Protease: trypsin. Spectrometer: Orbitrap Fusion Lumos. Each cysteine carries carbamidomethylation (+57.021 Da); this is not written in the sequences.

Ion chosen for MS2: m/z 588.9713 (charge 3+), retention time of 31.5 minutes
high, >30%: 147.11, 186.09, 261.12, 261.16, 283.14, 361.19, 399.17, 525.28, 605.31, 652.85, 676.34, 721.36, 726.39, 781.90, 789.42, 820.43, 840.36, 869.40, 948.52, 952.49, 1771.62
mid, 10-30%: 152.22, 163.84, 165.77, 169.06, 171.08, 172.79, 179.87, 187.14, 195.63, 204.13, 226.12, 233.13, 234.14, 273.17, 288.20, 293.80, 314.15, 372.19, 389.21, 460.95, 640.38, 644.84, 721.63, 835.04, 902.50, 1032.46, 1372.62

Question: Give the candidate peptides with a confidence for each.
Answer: ANQFEGGIKVNAFQNK
Match confidence: confident, 99%
Alternative assignments: none close

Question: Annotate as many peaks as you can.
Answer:
  781.90 y14-NH3²⁺
  652.85 y12²⁺
  721.36 y6
  147.11 y1
  726.39 y13²⁺
  948.52 y8
  261.16 y2
  820.43 y7
  186.09 b2
  361.19 y6²⁺
  372.19 y3-NH3
  389.21 y3
  169.06 b2-NH3
  314.15 b3

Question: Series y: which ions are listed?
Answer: y1, y2, y3, y6, y7, y8, y12 and y13.